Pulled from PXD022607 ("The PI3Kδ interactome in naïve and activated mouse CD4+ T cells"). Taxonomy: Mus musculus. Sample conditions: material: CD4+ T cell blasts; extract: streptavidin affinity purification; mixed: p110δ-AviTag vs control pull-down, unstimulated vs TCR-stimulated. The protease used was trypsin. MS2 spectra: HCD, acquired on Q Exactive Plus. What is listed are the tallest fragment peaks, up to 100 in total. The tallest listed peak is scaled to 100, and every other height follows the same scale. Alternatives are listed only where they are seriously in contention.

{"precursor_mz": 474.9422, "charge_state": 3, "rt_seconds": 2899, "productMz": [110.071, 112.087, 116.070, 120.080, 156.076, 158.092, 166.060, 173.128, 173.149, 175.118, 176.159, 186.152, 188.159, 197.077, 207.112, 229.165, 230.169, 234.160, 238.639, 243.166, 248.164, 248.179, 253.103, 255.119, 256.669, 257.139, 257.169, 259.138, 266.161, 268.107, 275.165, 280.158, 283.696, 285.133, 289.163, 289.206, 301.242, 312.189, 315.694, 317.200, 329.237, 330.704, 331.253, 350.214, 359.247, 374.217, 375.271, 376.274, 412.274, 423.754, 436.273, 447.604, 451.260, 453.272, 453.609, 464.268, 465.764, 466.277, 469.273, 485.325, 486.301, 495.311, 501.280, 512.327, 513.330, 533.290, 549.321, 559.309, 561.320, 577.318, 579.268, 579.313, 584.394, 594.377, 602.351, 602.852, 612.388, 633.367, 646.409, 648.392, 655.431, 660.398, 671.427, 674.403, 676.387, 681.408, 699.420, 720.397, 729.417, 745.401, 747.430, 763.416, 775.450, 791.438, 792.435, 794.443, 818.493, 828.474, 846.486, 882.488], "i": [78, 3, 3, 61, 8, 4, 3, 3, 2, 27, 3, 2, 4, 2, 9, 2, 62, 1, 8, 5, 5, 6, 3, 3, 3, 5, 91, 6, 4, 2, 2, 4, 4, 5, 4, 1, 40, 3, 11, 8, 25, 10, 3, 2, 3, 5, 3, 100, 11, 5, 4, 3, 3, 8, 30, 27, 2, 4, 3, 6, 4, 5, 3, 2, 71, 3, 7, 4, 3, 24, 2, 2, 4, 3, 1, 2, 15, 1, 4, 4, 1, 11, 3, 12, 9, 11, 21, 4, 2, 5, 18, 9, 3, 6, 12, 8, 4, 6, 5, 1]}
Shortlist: {"[TMT6plex]-VM[Oxidation]TVSFHK[TMT6plex]": 0.99}
Modified residues: a TMT 6/10/11-plex tag on the N-terminus, oxidation on M2 and a TMT 6/10/11-plex tag on K8
Elemental formula: C59[13C]8H109N13[15N]2O16S
Calculated monoisotopic mass: 1421.8107 Da
Explained intensity: 69%
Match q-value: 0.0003
Measured neutral mass: 1421.805 Da
Residues whose order the peaks leave open: M2-T3
Peak identities: 110.071 = immonium H; 120.080 = immonium F; 230.169 = intact tag; 257.139 = int. FH-CO; 257.169 = y2(2+); 285.133 = int. FH; 301.242 = a1; 329.237 = b1; 330.704 = y3(2+); 359.247 = y1-NH3; 374.217 = y4(2+); 376.274 = y1; 412.274 = b2-CH4SO; 423.754 = y5(2+); 453.609 = prec-CH4SO(3+); 465.764 = y6-NH3(2+); 513.330 = y2; 549.321 = a3; 559.309 = b3-H2O; 577.318 = b3; 612.388 = b4-CH4SO; 648.392 = a4; 660.398 = y3; 676.387 = b4; 699.420 = b5-CH4SO; 729.417 = y4-H2O; 745.401 = b5-H2O; 747.430 = y4; 763.416 = b5; 846.486 = b6-CH4SO